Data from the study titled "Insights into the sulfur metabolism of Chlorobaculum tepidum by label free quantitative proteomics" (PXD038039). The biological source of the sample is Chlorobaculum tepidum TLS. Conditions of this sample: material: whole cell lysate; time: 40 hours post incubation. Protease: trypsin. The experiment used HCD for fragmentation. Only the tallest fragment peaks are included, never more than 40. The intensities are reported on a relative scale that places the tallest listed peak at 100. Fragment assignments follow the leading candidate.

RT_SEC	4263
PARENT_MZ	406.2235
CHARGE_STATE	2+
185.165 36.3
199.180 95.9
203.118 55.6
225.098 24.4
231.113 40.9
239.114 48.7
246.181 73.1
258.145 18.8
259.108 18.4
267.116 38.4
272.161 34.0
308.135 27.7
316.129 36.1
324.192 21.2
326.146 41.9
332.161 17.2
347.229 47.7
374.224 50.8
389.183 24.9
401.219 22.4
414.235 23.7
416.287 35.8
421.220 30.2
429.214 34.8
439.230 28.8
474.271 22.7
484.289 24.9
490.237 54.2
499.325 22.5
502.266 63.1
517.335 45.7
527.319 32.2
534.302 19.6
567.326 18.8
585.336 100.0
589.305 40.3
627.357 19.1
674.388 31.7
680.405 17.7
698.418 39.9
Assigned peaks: y2 = 246.181, y4 = 416.287, y5 = 517.335, y5-H2O = 499.325, y6-NH3++ = 324.192, b2-CH4SO = 231.113, b3-CH4SO = 332.161, b4-CH4SO = 389.183, b5-CH4SO = 502.266, a2 = 267.116, p-CH4SO++ = 374.224
Peptide: M(ox)FTGIVK (0.99)
Modifications: oxidation on M1
Elemental formula: C37H62N8O10S
Mass error: +1.8 ppm
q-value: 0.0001
Taxon: Chlorobaculum tepidum